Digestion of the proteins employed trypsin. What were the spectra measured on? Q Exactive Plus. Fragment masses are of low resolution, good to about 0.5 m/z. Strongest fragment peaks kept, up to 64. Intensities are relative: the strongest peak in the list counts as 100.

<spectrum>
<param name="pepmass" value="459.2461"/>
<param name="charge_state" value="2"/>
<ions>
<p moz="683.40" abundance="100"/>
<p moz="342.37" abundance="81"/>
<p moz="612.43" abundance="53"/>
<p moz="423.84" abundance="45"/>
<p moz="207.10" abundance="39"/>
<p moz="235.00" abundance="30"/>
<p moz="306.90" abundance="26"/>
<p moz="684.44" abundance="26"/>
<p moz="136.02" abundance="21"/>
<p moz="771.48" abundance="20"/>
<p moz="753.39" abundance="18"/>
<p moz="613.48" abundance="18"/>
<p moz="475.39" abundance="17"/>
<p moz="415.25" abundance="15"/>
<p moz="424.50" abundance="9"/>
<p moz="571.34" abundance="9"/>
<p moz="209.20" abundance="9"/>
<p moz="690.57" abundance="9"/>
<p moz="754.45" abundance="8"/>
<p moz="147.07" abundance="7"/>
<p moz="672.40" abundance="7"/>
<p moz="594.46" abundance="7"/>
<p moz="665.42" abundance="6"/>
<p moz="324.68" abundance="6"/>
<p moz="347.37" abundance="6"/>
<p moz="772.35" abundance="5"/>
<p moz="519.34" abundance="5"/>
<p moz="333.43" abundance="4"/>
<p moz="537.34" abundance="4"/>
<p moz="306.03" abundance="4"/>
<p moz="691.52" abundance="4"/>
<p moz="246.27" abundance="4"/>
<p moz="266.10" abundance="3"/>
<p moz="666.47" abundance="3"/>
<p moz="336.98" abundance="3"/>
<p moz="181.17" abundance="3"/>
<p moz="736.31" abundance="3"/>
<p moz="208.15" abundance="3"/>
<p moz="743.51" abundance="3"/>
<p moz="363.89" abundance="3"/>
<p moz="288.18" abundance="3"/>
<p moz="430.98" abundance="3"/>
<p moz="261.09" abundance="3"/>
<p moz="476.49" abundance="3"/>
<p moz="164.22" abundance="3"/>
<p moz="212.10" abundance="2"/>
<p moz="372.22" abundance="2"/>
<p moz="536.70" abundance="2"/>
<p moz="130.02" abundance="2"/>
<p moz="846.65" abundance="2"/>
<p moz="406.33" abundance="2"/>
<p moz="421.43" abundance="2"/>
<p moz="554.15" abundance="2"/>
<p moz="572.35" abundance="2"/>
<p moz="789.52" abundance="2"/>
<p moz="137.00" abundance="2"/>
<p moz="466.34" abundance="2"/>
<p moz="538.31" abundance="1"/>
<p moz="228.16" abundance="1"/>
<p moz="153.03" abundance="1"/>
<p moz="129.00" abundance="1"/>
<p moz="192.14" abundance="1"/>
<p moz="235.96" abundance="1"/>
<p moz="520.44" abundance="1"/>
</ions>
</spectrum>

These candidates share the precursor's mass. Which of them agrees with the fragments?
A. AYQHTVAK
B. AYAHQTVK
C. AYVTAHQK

(B)
Matching the b and y ions to the spectrum gives 8 for A, 16 for B and 7 for C.

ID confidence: 99%
Peak assignments: 136.02 immonium Y, 147.07 y1, 207.10 a2, 235.00 b2, 246.27 y2, 288.18 b3-H2O, 306.90 y5++, 342.37 y6++, 347.37 y3, 423.84 y7++, 475.39 y4, 476.49 y4 isotope, 571.34 b5, 572.35 b5 isotope, 594.46 y5-H2O, 612.43 y5, 613.48 y5 isotope, 665.42 y6-H2O, 672.40 b6, 683.40 y6, 684.44 y6 isotope, 743.51 a7, 753.39 b7-H2O, 771.48 b7, 772.35 b7 isotope